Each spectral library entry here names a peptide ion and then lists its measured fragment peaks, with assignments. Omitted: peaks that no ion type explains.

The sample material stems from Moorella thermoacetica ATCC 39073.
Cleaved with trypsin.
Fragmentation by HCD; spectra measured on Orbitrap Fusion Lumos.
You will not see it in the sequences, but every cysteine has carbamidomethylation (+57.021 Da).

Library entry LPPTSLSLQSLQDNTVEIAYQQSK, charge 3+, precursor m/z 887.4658
1395.681(30) (y12), 1265.686(20) (b12), 1065.557(52) (y9), 1024.574(18) (b10)
1006.558(41) (b10-H2O), 966.486(84) (y8), 937.552(32) (b9), 837.443(60) (y7)
809.488(16) (b8), 724.361(83) (y6), 696.396(20) (b7), 678.376(21) (b7-H2O)
653.332(64) (y5), 496.278(16) (b5), 490.264(19) (y4), 478.270(18) (b5-H2O)
472.247(18) (y4-H2O), 362.208(26) (y3), 344.193(14) (y3-H2O), 296.161(16) (int(PPT))
234.146(26) (y2), 216.138(15) (y2-H2O), 211.144(41) (b2), 183.150(40) (a2)
147.113(27) (y1), 136.076(100) (Imm-Y), 130.087(24) (y1-NH3), 129.102(49) (y1-H2O)
Match confidence: 99%

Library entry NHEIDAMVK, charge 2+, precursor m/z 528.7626
811.340(47) (b7), 805.413(79) (y7), 794.311(19) (b7-NH3), 680.302(71) (b6)
676.367(29) (y6), 663.284(36) (b6-NH3), 609.260(34) (b5), 563.283(15) (y5)
520.247(70) (precursor-NH3^2+), 494.231(11) (b4), 471.738(52) (y8^2+), 448.264(32) (y4)
429.195(16) (int(EIDA)), 381.152(35) (b3), 377.219(14) (y3), 364.123(15) (b3-NH3)
300.154(13) (int(IDA)), 267.107(12) (int(HE)), 252.110(91) (b2), 246.181(32) (y2)
235.083(60) (b2-NH3), 224.113(16) (a2), 203.084(10) (int(AM)), 147.113(100) (y1)
130.087(52) (y1-NH3), 129.102(76) (y1-H2O), 110.072(43) (Imm-H)
Match confidence: 99%

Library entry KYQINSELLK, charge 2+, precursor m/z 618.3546
1107.606(68) (y9), 1089.596(19) (b9), 1061.597(5) (a9), 976.512(43) (b8)
959.480(10) (b8-NH3), 948.520(9) (a8), 944.540(56) (y8), 927.519(26) (y8-NH3)
926.526(6) (y8-H2O), 863.427(37) (b7), 816.483(42) (y7), 734.389(5) (b6)
703.401(29) (y6), 609.842(20) (precursor-NH3^2+), 589.354(11) (y5), 533.309(10) (b4)
444.210(15) (int(INSE)), 373.280(11) (y3), 292.167(13) (b2), 275.139(5) (b2-NH3)
274.155(5) (b2-H2O), 260.197(23) (y2), 242.188(5) (y2-H2O), 147.113(38) (y1)
136.076(18) (Imm-Y), 130.087(20) (y1-NH3), 129.103(100) (y1-H2O)
Match confidence: 99%

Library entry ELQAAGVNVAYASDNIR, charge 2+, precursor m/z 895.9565
1548.779(4) (y15), 1531.745(3) (y15-NH3), 1420.720(40) (y14), 1403.694(3) (y14-NH3)
1349.681(53) (y13), 1332.657(4) (y13-NH3), 1278.645(100) (y12), 1261.625(6) (y12-NH3)
1221.622(24) (y11), 1122.554(85) (y10), 1105.527(8) (y10-NH3), 1008.512(28) (y9)
909.443(76) (y8), 882.474(3) (b9), 864.452(3) (b9-H2O), 838.406(38) (y7)
821.376(3) (y7-NH3), 783.402(2) (b8), 765.887(5) (y15-H2O^2+), 675.343(29) (y6)
669.352(5) (b7), 658.318(3) (y6-NH3), 604.305(18) (y5), 570.291(9) (b6)
553.273(4) (y10-NH3^2+), 552.281(11) (b6-H2O), 517.274(6) (y4), 495.257(11) (b5-H2O)
442.229(14) (b4), 424.219(26) (b4-H2O), 414.234(3) (a4), 402.246(31) (y3)
385.215(7) (y3-NH3), 384.226(2) (int(LQAA)), 371.193(24) (b3), 370.209(3) (int(GVNV))
353.182(55) (b3-H2O), 342.177(2) (int(AGVN)), 328.161(3) (int(QAAG)), 313.185(5) (int(LQA))
299.170(2) (int(AAGV)), 288.203(4) (y2), 285.154(2) (int(NVA)), 271.175(4) (y2-NH3)
271.140(10) (int(QAA)), 243.132(7) (b2), 242.150(10) (int(LQ)), 225.123(14) (b2-H2O)
215.139(19) (a2), 214.118(3) (int(VN)), 200.103(11) (int(QA)), 175.119(13) (y1)
172.107(3) (int(QA-CO)), 143.081(2) (int(AA)), 129.065(3) (int(AG))
Match confidence: 99%